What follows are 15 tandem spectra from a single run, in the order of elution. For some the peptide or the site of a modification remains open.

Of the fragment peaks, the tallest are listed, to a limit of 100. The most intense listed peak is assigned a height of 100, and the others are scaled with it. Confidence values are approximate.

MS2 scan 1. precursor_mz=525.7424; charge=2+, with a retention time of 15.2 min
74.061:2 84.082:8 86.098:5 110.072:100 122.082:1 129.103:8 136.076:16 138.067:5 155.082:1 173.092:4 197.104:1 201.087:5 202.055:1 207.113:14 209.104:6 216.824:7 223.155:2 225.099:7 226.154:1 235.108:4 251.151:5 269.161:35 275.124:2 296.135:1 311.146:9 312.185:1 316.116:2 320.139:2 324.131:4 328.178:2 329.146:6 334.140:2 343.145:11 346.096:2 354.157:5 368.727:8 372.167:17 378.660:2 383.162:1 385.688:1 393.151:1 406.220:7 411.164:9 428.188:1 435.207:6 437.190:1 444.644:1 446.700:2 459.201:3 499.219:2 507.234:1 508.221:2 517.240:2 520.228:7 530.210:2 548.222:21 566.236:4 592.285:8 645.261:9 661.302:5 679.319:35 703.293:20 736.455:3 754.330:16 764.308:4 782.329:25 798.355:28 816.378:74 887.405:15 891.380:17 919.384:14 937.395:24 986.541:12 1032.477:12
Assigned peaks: Imm-L/I at 86.098; Imm-H at 110.072; Imm-Y at 136.076; int HS-28 at 197.104; a2 at 207.113; int AH at 209.104; int HS at 225.099; b2 at 235.108; y2-18 at 251.151; y2 at 269.161; int HH at 275.124; int AHS at 296.135; int GEH at 324.131; b3-18 at 354.157; b3 at 372.167; y3 at 406.220; int HSGE at 411.164; y8-18^2 at 435.207; b4 at 459.201; y5 at 592.285; b6 at 645.261; y6-18 at 661.302; y6 at 679.319; a7 at 754.330; b7-18 at 764.308; b7 at 782.329; y7-18 at 798.355; y7 at 816.378; y8 at 887.405; b8 at 919.384
Candidate peptides:
1. YAHSGEHHL - confident, 99%
Cleavages seen: 7 of 8; Protein match: Zinc finger protein 319 (ZNF319, Q9P2F9)

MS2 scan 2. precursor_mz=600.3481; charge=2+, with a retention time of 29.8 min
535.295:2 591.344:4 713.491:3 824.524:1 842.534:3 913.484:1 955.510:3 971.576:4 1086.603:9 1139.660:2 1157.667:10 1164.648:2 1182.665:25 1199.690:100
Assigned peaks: precursor-18^2 at 591.344; y5 at 713.491; y6-18 at 824.524; y6 at 842.534; b7 at 955.510; y7 at 971.576; precursor at 1199.690
Candidate peptides:
1. VEEERRRLI - probable, 90%
Cleavages seen: 4 of 8; Protein match: Rho GTPase-activating protein 42 (ARHGAP42, A6NI28)

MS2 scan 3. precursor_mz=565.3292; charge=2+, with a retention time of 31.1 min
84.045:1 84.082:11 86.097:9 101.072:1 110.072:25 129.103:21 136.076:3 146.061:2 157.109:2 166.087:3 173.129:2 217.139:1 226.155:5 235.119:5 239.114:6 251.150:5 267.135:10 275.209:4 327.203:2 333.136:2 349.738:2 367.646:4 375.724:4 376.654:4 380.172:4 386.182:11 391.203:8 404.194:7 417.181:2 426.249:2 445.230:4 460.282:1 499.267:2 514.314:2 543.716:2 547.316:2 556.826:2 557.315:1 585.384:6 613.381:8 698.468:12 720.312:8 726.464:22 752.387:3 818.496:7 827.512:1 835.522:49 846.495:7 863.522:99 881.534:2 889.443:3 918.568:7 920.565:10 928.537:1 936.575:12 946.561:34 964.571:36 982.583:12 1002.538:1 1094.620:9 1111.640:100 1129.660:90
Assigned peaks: Imm-Q-17 at 84.045; Imm-K-17 at 84.082; Imm-L/I at 86.097; Imm-Q at 101.072; Imm-H at 110.072; y1 at 166.087; y2 at 267.135; y3-18 at 386.182; y3 at 404.194; y4-18 at 499.267; b4 at 514.314; a5 at 585.384; b5 at 613.381; a6 at 698.468; b6 at 726.464; b7-17 at 846.495; b7 at 863.522; a8 at 936.575; b8-18 at 946.561; b8 at 964.571
Candidate peptides:
1. RTKQVLHTF - confident, 99%
Cleavages seen: 5 of 8; Protein match: Fibronectin type III and SPRY domain-containing protein 1 (FSD1, Q9BTV5)

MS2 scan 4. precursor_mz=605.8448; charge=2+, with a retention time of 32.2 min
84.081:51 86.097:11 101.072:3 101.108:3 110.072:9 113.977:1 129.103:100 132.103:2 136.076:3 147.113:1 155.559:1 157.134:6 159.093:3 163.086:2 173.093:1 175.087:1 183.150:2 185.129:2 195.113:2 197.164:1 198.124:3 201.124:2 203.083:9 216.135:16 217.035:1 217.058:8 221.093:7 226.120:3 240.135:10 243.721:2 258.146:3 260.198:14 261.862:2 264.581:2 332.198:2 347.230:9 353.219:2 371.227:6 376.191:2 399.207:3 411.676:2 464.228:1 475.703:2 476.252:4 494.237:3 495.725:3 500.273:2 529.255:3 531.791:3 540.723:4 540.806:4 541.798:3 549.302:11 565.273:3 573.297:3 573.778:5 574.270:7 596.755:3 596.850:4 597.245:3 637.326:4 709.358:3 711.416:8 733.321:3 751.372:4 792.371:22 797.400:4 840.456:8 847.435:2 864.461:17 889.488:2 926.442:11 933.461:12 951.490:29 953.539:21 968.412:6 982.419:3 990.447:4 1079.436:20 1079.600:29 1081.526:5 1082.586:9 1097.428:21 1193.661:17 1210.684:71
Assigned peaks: Imm-K-17 at 84.081; Imm-L/I at 86.097; a1 at 101.108; Imm-H at 110.072; y1 at 132.103; b2-18 at 240.135; b2 at 258.146; y2 at 260.198; y3 at 347.230; b3-18 at 353.219; b3 at 371.227; b6^2 at 376.191; b8^2 at 476.252; int IEHN at 494.237; b4 at 500.273; b9-17^2 at 531.791; y9^2 at 541.798; b5 at 637.326; y6 at 711.416; b6 at 751.372; y7 at 840.456; b7-17 at 847.435; b7 at 864.461; b8 at 951.490; y8 at 953.539; b9 at 1079.600; y9 at 1082.586; precursor at 1210.684
Candidate peptides:
1. KEIEHNLSKI - confident, 99%
Cleavages seen: 9 of 9; Protein match: DNA repair protein RAD50 (RAD50, Q92878)

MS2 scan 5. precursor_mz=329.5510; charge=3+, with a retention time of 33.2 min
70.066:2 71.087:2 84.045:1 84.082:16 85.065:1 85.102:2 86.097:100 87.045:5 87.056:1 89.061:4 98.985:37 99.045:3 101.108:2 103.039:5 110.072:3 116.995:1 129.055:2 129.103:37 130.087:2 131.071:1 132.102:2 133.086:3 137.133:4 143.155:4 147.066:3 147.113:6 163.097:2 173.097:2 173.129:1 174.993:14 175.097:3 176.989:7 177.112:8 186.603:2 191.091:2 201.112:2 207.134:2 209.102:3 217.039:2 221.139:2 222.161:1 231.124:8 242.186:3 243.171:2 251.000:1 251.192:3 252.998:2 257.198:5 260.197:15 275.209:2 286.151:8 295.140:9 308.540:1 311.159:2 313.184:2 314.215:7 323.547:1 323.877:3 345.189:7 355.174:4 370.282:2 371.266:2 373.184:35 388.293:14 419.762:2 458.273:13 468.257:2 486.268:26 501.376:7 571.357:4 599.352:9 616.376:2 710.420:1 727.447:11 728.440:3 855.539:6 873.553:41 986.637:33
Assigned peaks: Imm-E-18 at 84.045; Imm-K-17 at 84.082; Imm-L/I at 86.097; Imm-K at 101.108; y1 at 132.102; y2-18 at 242.186; y2-17 at 243.171; y4^2 at 251.192; int KK at 257.198; y2 at 260.197; b2 at 286.151; precursor-18^3 at 323.547; precursor-17^3 at 323.877; a3 at 345.189; b3-18 at 355.174; y3-18 at 370.282; y3-17 at 371.266; b3 at 373.184; y3 at 388.293; b7-17^2 at 419.762; a4 at 458.273; b4-18 at 468.257; b4 at 486.268; y4 at 501.376; a5 at 571.357; b5 at 599.352; b6-17 at 710.420; b6 at 727.447; b7 at 855.539; precursor at 986.637
Candidate peptides:
1. RESLIKKI - confident, 99%
Cleavages seen: 6 of 7; Protein match: Src kinase-associated phosphoprotein 2 (SKAP2, O75563)

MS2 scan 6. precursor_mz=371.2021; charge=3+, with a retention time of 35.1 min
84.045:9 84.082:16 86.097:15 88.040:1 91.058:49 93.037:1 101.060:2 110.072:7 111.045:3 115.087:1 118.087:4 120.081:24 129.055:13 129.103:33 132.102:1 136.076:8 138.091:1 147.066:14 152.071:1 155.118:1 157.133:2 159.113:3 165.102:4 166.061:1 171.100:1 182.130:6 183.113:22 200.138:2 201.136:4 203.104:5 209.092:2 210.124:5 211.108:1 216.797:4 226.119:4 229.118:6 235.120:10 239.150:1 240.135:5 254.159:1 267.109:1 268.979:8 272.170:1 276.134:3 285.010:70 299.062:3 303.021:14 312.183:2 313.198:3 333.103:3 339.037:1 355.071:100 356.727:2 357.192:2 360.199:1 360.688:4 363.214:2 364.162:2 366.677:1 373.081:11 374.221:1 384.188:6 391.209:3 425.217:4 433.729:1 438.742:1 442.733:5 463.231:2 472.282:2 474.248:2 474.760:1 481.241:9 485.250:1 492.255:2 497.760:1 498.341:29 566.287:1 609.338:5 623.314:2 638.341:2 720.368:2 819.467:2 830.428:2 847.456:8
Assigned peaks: Imm-E-18 at 84.045; Imm-K-17 at 84.082; Imm-H at 110.072; y1 at 118.087; Imm-F at 120.081; a2 at 200.138; b2-18 at 210.124; b2-17 at 211.108; y2-18 at 229.118; b3-18 at 357.192; y6-18^2 at 360.199; y6-17^2 at 360.688; y3 at 384.188; y7-18^2 at 433.729; y7^2 at 442.733; y4-18 at 463.231; y4 at 481.241; b4-18 at 485.250; b8^2 at 497.760; y5 at 609.338; y6-17 at 720.368; b7-18 at 847.456
Candidate peptides:
1. QVFQKPHEV - confident, 99%
Cleavages seen: 5 of 8; Protein match: Conserved oligomeric Golgi complex subunit 7 (COG7, P83436)

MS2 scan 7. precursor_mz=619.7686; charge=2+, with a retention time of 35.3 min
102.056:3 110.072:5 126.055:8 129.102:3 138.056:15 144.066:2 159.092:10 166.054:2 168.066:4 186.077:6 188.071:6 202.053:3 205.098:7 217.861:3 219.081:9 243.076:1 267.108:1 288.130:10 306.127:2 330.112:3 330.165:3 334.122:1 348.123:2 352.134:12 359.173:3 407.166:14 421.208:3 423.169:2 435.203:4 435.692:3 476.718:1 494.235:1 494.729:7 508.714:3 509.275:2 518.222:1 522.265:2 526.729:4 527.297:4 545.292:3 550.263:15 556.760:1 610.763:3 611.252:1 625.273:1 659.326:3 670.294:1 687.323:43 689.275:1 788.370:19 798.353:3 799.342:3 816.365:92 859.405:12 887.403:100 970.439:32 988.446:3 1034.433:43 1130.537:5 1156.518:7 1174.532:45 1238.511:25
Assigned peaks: Imm-E at 102.056; Imm-H at 110.072; Imm-W at 159.092; y1 at 205.098; int AM[Oxidation] at 219.081; int EH at 267.108; int EAM[Oxidation]-18 at 330.112; y2-18 at 334.122; int EAM[Oxidation] at 348.123; y2 at 352.134; y3-64 at 359.173; y3 at 423.169; b7-18^2 at 435.203; b7-17^2 at 435.692; b8-18^2 at 508.714; a4 at 522.265; b4 at 550.263; precursor-18^2 at 610.763; precursor-17^2 at 611.252; y5-64 at 625.273; a5 at 659.326; b5-17 at 670.294; b5 at 687.323; y5 at 689.275; a6 at 788.370; b6-18 at 798.353; b6-17 at 799.342; b6 at 816.365; a7 at 859.405; b7 at 887.403; b8-64 at 970.439; b8 at 1034.433
Candidate peptides:
1. RTYEHEAM[Oxidation]W - confident, 99%
Cleavages seen: 5 of 8; Protein match: Serine-protein kinase ATM (ATM, Q13315)

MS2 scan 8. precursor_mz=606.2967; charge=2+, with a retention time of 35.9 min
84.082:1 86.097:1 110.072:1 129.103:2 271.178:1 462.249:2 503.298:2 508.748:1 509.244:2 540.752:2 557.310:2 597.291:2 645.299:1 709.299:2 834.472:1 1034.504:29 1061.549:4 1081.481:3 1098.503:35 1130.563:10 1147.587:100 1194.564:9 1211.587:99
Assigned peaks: Imm-L/I at 86.097; y2-17 at 271.178; y4 at 503.298; b8^2 at 540.752; precursor-18^2 at 597.291; b5-64 at 645.299; b5 at 709.299; precursor at 1211.587
Candidate peptides:
1. REM[Oxidation]FESQRI - probable, 90%
Cleavages seen: 2 of 8; Protein match: Forkhead box protein C1 (FOXC1, Q12948)

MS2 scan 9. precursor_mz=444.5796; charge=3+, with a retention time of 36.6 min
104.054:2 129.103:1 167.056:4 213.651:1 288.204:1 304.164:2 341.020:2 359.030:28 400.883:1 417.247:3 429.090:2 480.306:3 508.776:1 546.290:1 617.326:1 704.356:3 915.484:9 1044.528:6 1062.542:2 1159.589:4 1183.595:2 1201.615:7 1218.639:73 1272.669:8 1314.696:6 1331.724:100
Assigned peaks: -
Candidate peptides: not identified

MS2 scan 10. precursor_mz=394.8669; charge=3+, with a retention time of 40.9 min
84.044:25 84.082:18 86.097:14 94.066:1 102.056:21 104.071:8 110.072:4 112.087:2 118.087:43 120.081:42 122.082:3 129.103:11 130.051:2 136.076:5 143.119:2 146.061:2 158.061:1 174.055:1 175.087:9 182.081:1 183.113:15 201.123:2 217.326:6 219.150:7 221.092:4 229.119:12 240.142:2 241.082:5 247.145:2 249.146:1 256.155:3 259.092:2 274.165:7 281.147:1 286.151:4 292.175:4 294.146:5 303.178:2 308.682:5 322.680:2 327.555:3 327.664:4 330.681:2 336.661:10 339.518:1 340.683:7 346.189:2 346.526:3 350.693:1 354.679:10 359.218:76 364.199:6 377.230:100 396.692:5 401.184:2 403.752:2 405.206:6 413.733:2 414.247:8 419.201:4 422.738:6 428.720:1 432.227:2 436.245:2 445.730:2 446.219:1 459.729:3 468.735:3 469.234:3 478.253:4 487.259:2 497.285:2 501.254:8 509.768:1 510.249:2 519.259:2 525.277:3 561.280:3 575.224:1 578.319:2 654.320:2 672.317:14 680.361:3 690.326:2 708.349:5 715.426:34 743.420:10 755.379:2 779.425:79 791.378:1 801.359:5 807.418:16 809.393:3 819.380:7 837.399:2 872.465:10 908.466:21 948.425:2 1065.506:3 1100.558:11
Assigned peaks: Imm-E-18 at 84.044; Imm-K-17 at 84.082; Imm-E at 102.056; Imm-R-17 at 112.087; y1 at 118.087; Imm-F at 120.081; y2-18 at 229.119; b4^2 at 281.147; b2 at 286.151; b5^2 at 354.679; b3 at 414.247; b7-18^2 at 459.729; b7^2 at 468.735; b4-64 at 497.285; b4 at 561.280; b5 at 708.349; b6-64 at 743.420; a6 at 779.425; b6 at 807.418; b7-64 at 872.465; b8 at 1065.506
Candidate peptides:
1. REKM[Oxidation]FVEEV - confident, 99%
Cleavages seen: 7 of 8; Protein match: Alanine--tRNA ligase, cytoplasmic (AARS1, P49588)

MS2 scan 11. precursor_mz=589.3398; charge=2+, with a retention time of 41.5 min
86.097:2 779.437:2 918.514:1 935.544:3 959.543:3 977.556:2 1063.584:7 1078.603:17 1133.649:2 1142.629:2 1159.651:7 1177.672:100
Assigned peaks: Imm-L/I at 86.097; y6 at 779.437; y7-17 at 918.514; y7 at 935.544; b7 at 959.543; precursor at 1177.672
Candidate peptides:
1. LERYLQRTV - probable, 90%
Cleavages seen: 3 of 8; Protein match: Sorting nexin-2 (SNX2, O60749)

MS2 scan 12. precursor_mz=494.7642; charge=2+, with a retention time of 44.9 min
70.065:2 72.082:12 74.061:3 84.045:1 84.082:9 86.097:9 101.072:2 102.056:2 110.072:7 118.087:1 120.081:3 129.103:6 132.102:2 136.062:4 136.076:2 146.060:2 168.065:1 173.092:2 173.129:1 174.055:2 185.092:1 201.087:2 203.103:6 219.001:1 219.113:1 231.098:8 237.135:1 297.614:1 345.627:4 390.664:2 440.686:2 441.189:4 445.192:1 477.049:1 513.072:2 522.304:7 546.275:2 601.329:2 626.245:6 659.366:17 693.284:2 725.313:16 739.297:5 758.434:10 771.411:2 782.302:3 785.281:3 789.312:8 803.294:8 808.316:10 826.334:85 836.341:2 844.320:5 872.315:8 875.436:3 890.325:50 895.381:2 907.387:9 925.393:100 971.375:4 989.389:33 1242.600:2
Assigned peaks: Imm-V at 72.082; a1 at 74.061; Imm-E-18 at 84.045; Imm-L/I at 86.097; Imm-E at 102.056; Imm-H at 110.072; Imm-F at 120.081; y1 at 132.102; a2 at 203.103; b2 at 231.098; y4 at 522.304; y5 at 659.366; y6 at 758.434
Candidate peptides:
1. TEVHFRSI - probable, 95%
Cleavages seen: 4 of 7; Protein match: Bone morphogenetic protein 7 (BMP7, P18075)

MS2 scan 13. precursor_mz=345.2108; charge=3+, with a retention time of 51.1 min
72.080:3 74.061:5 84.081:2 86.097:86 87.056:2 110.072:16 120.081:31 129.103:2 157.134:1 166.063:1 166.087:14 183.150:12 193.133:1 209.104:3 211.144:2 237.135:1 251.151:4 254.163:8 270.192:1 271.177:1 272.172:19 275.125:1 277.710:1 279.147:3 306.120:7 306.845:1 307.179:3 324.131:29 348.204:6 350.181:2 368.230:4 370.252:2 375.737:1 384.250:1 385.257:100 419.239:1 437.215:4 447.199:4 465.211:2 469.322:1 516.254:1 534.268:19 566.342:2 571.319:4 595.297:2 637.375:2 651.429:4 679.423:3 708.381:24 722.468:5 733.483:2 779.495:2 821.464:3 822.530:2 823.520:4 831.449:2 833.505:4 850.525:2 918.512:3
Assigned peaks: Imm-T at 74.061; Imm-K-17 at 84.081; Imm-L/I at 86.097; Imm-N at 87.056; Imm-F at 120.081; y1 at 166.087; b2 at 270.192; b7-17^2 at 375.737; b7^2 at 384.250; b4 at 469.322; b6-17 at 679.423; b8-18 at 850.525
Candidate peptides:
1. RLKALNATF - confident, 98%
Cleavages seen: 4 of 8; Protein match: Sorting nexin-4 (SNX4, O95219)

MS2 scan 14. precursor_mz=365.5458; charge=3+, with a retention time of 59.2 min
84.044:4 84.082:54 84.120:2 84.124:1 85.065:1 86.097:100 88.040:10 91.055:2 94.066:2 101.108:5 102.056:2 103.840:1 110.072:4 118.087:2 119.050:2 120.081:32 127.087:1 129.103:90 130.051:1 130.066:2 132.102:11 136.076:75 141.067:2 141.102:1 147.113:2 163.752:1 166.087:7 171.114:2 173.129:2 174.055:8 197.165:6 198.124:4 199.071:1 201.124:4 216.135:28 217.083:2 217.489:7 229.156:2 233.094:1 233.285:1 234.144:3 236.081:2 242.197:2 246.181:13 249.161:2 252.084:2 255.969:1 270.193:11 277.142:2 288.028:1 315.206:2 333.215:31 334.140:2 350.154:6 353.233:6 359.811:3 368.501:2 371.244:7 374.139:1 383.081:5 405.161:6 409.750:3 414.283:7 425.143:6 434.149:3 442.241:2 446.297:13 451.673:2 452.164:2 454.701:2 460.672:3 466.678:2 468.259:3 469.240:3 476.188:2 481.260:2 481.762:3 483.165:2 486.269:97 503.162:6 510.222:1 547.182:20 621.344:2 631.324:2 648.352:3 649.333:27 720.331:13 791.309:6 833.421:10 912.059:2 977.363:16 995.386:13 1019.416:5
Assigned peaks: Imm-K-17 at 84.082; Imm-L/I at 86.097; Imm-D at 88.040; Imm-K at 101.108; y1 at 118.087; b2-17^2 at 127.087; Imm-Y at 136.076; int IS-28 at 173.129; int SK-18 at 198.124; int TD-18 at 199.071; int IS at 201.124; int SK at 216.135; int TD at 217.083; y2-17 at 229.156; a2 at 242.197; y2 at 246.181; b2 at 270.193; y3-18 at 315.206; y3 at 333.215; b3-18 at 353.233; b3 at 371.244; y4 at 446.297; b4-18 at 468.259; b4-17 at 469.240; b4 at 486.269; b5-18 at 631.324; b5 at 649.333
Candidate peptides:
1. RLTDYISKV - confident, 99%
Cleavages seen: 7 of 8; Protein match: PRA1 family protein 3 (ARL6IP5, O75915)

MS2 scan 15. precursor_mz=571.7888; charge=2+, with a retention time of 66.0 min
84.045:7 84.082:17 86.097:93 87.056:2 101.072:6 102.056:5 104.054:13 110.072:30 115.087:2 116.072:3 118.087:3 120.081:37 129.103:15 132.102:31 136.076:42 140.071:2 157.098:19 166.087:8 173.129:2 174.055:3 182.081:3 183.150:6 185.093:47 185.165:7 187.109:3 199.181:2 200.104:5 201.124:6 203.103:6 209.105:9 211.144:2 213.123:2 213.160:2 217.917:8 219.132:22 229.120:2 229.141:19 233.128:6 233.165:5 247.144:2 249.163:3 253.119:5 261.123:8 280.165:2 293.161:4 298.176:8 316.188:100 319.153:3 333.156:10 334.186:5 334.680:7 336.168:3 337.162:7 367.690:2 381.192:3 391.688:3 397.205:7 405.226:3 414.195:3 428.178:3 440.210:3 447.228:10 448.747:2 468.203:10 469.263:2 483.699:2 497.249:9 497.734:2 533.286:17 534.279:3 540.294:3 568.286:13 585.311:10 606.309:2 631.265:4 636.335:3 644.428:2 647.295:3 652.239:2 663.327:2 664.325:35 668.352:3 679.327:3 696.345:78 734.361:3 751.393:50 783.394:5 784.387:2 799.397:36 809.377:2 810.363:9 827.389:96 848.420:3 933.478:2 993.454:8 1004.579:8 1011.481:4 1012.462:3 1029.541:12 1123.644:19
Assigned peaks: Imm-Q-17 at 84.045; Imm-L/I at 86.097; Imm-Q at 101.072; Imm-M at 104.054; Imm-H at 110.072; y1 at 132.102; Imm-Y at 136.076; int PS-28 at 157.098; int PS at 185.093; int AQ at 200.104; y2-18 at 201.124; int HA at 209.105; y2 at 219.132; a2 at 233.128; b2 at 261.123; y3-18 at 298.176; y3 at 316.188; int PVH at 334.186; int HAQ at 337.162; int PVHA at 405.226; b7^2 at 414.195; y4 at 447.228; int HAQM at 468.203; b4 at 497.249; b9-17^2 at 497.734; int PVHAQ at 533.286; a5 at 540.294; b5 at 568.286; int PVHAQM at 664.325; a6 at 668.352; b6-17 at 679.327; b6 at 696.345; y7 at 783.394; a7 at 799.397; b7-18 at 809.377; b7-17 at 810.363; b7 at 827.389; b9-18 at 993.454; b9 at 1011.481
Candidate peptides:
1. YPVHAQMPSL - confident, 99%
Cleavages seen: 8 of 9; Protein match: Phosphatidylinositol 3-kinase regulatory subunit gamma (PIK3R3, Q92569)

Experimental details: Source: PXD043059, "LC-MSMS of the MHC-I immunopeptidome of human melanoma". Sample species: Homo sapiens. Conditions of this sample: extract: MHC class I immunoprecipitated peptides. Take into account that no protease digestion was applied to these peptides. MS/MS acquired on orbitrap.